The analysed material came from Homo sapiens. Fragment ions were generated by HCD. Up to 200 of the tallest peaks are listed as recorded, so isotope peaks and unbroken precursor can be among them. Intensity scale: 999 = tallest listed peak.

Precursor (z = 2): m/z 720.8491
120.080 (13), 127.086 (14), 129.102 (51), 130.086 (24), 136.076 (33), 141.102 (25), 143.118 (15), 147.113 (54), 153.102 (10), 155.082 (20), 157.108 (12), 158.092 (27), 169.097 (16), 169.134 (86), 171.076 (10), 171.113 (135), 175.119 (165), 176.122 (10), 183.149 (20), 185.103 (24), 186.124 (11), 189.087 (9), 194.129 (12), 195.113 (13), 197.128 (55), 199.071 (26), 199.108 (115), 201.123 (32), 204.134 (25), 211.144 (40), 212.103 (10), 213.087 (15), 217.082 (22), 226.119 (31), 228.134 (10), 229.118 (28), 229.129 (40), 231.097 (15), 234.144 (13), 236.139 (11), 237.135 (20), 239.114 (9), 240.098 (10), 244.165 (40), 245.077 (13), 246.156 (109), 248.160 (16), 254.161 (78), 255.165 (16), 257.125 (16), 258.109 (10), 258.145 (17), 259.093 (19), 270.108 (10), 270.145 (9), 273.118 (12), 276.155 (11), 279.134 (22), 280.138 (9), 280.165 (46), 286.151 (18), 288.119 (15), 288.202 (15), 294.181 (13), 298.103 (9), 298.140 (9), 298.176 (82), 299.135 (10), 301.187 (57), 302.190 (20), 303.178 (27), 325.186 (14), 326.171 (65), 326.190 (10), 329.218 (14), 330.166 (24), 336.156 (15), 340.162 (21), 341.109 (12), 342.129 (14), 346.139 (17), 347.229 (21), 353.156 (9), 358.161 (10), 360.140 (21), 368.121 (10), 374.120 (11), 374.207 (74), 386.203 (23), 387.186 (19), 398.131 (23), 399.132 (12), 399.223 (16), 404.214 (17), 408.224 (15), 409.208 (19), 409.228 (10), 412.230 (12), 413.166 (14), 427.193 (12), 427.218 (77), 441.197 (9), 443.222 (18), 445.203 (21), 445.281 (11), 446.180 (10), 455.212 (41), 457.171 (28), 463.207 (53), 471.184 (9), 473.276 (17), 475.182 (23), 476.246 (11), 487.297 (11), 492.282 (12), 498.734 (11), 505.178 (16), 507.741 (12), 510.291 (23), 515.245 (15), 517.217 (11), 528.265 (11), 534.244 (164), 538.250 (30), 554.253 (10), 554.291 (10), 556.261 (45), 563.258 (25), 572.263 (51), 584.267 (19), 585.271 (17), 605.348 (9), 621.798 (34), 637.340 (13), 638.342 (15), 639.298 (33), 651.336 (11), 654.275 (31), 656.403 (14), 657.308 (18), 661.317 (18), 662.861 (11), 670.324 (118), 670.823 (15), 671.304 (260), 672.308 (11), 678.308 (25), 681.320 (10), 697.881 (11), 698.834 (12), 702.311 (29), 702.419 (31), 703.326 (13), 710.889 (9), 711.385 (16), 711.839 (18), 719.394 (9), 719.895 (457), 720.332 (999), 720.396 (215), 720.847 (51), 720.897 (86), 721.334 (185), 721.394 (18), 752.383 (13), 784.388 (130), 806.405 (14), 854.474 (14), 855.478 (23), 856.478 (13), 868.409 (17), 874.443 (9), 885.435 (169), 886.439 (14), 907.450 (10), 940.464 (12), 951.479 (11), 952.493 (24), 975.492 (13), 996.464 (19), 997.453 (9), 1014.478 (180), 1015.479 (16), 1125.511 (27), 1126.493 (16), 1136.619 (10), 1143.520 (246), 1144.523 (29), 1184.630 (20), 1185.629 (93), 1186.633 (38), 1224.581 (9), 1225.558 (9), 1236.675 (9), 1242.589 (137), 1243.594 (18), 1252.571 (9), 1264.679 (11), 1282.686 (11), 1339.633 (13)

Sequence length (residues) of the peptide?
Residue count: 12.

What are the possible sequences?
TPVEETLHAC(cam)QR (0.99)

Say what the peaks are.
{"157.108": "y1-H2O", "158.092": "y1-NH3", "169.134": "internal PV-CO", "171.113": "a2", "175.119": "y1", "176.122": "y1 M+1", "197.128": "internal PV", "199.108": "b2", "201.123": "internal VE-CO", "213.087": "internal ET-H2O", "229.118": "internal VE", "231.097": "internal ET", "259.093": "internal EE", "280.165": "b3-H2O", "286.151": "y2-NH3", "298.176": "b3", "303.178": "y2", "326.171": "internal PVE", "342.129": "internal EET-H2O", "358.161": "internal VEE", "360.140": "internal EET", "399.223": "a4", "409.208": "b4-H2O", "427.218": "b4", "443.222": "y7 2+", "446.180": "y3-NH3", "455.212": "internal PVEE", "463.207": "y3", "498.734": "y8-H2O 2+", "507.741": "y8 2+", "517.217": "y4-NH3", "528.265": "a5", "534.244": "y4", "538.250": "b5-H2O", "556.261": "b5", "563.258": "y9-H2O 2+", "572.263": "y9 2+", "621.798": "y10 2+", "639.298": "b6-H2O", "654.275": "y5-NH3", "657.308": "b6", "661.317": "y11-H2O 2+", "670.324": "y11 2+", "670.823": "y11 2+ M+1", "671.304": "y5", "672.308": "y5 M+1", "711.839": "prec-H2O 2+", "720.847": "prec 2+", "752.383": "b7-H2O", "784.388": "y6", "868.409": "y7-NH3", "885.435": "y7", "886.439": "y7 M+1", "907.450": "b8", "996.464": "y8-H2O", "997.453": "y8-NH3", "1014.478": "y8", "1015.479": "y8 M+1", "1125.511": "y9-H2O", "1126.493": "y9-NH3", "1143.520": "y9", "1144.523": "y9 M+1", "1224.581": "y10-H2O", "1225.558": "y10-NH3", "1242.589": "y10", "1243.594": "y10 M+1", "1339.633": "y11"}

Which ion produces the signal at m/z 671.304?
At m/z 671.304 the ion is y5, which denotes the last 5 residues (HACQR), charge 1+.

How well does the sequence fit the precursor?
The mass error is +0.6 ppm, as the calculated m/z is 720.8486.

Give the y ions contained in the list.
y1, y2, y3, y4, y5, y6, y7, y8, y9, y10 and y11.

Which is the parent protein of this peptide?
Aflatoxin B1 aldehyde reductase member 2 (AKR7A2, O43488), residues 147 to 158.